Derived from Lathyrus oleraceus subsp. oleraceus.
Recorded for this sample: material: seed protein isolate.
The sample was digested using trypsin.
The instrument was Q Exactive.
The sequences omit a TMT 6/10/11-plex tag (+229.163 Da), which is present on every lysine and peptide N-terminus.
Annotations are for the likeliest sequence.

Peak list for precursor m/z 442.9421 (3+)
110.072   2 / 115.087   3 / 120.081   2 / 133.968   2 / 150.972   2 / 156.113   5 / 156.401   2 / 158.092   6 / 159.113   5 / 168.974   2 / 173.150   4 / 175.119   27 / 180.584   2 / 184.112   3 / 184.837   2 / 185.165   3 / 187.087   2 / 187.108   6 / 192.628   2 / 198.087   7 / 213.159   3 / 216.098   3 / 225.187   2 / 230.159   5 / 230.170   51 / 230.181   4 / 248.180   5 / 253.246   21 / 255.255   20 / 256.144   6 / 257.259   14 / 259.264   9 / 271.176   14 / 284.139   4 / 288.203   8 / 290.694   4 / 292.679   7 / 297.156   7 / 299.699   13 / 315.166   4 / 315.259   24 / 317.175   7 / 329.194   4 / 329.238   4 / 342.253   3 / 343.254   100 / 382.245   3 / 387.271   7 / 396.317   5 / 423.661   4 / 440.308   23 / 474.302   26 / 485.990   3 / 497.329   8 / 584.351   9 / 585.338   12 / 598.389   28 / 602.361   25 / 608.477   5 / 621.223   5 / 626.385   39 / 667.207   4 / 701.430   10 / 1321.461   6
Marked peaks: 343.254: b1; 230.170: tag ion; 626.385: b3; 598.389: a3; 175.119: y1; 474.302: y4; 602.361: y5; 315.259: a1; 440.308: b2; 271.176: y2-17; 585.338: y5-17; 701.430: y6; 584.351: y5-18; 288.203: y2; 297.156: internal VQS-18; 198.087: internal QS-18; 387.271: y3; 292.679: y5-18(2+); 158.092: y1-17; 187.108: internal SV; 256.144: internal PW-28; 159.113: internal SV-28; 284.139: internal PW; 315.166: internal VQS; 213.159: internal VI; 216.098: internal QS; 185.165: internal VI-28
Sequences that fit:
#1 LPWVQSVIR | 99%
Mods: only the fixed ones
Share of listed intensity explained: 71%
Bonds covered: 8 of 8
Order taken from the database: none